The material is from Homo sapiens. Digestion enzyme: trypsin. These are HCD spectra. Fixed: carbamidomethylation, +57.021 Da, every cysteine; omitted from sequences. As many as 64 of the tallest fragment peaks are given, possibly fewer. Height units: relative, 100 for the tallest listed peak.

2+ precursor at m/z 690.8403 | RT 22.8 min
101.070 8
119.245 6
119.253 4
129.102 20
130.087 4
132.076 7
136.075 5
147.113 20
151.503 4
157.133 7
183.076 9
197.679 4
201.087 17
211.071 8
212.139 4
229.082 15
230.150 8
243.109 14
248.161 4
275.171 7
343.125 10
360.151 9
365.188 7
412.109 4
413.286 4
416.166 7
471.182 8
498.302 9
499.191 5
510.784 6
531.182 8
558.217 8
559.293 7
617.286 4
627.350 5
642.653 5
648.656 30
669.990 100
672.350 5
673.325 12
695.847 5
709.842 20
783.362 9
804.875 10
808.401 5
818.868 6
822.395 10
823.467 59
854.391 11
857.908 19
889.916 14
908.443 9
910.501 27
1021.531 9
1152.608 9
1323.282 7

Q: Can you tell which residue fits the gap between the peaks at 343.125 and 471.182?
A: Here the gap is 128.057, a match for glutamine (Q) with its residue mass of 128.059.

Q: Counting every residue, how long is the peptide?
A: Length: 12 residues.

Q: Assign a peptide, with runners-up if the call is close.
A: [Acetyl]-GENQSPVELHTK (very high, 99%)

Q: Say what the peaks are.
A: imm Q = 101.070, y1-H2O = 129.102, y1-NH3 = 130.087, y1 = 147.113, a2 = 201.087, b2-H2O = 211.071, b2 = 229.082, y2-H2O = 230.150, y2 = 248.161, b3 = 343.125, b4 = 471.182, y4 = 498.302, b5 = 558.217, y5 = 627.350, y7 = 823.467, y8 = 910.501, y9-NH3 = 1021.531, y10 = 1152.608

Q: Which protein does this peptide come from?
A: Carbonic anhydrase 3 (CA3, P07451), residues 25 to 36.

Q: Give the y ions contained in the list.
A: y1, y2, y4, y5, y7, y8 and y10.

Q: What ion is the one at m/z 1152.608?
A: The ion observed at m/z 1152.608 is y10. It represents the last 10 residues (NQSPVELHTK), charge 1+.